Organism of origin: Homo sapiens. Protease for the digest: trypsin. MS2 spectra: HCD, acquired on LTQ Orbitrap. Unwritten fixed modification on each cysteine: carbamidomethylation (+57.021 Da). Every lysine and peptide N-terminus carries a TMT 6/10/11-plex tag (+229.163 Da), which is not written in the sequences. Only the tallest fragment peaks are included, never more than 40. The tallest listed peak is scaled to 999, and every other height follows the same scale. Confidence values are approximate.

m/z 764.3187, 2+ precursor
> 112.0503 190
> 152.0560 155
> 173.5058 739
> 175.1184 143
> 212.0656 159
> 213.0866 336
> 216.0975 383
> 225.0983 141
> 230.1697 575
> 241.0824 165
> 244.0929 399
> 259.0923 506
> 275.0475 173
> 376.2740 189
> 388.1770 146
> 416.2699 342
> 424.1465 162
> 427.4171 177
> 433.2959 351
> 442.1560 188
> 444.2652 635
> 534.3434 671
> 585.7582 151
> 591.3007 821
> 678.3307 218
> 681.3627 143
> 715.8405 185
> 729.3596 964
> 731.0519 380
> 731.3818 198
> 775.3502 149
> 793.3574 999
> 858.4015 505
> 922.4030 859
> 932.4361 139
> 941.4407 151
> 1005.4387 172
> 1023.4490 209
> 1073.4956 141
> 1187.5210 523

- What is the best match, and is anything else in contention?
  DVM[Oxidation]SDETNNEE (confident)

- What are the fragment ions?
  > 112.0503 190 ?
> 152.0560 155 ?
> 173.5058 739 ?
> 175.1184 143 ?
> 212.0656 159 ?
> 213.0866 336 ?
> 216.0975 383 ?
> 225.0983 141 ?
> 230.1697 575 intact tag
> 241.0824 165 ?
> 244.0929 399 ?
> 259.0923 506 y2-H2O
> 275.0475 173 ?
> 376.2740 189 ?
> 388.1770 146 ?
> 416.2699 342 a2
> 424.1465 162 ?
> 427.4171 177 ?
> 433.2959 351 ?
> 442.1560 188 ?
> 444.2652 635 b2
> 534.3434 671 ?
> 585.7582 151 ?
> 591.3007 821 b3
> 678.3307 218 b4
> 681.3627 143 ?
> 715.8405 185 ?
> 729.3596 964 b5-CH4SO
> 731.0519 380 ?
> 731.3818 198 ?
> 775.3502 149 b5-H2O
> 793.3574 999 b5
> 858.4015 505 b6-CH4SO
> 922.4030 859 b6
> 932.4361 139 ?
> 941.4407 151 ?
> 1005.4387 172 b7-H2O
> 1023.4490 209 b7
> 1073.4956 141 b8-CH4SO
> 1187.5210 523 ?

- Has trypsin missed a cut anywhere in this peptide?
  It has none.

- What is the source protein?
  Microtubule-associated protein 1B (MAP1B, P46821), residues 1141 to 1151.

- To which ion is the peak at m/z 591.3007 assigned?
  At m/z 591.3007: b3, corresponding to the first 3 residues (DVM), charge 1+.

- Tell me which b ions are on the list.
  b2, b3, b4, b5, b6 and b7.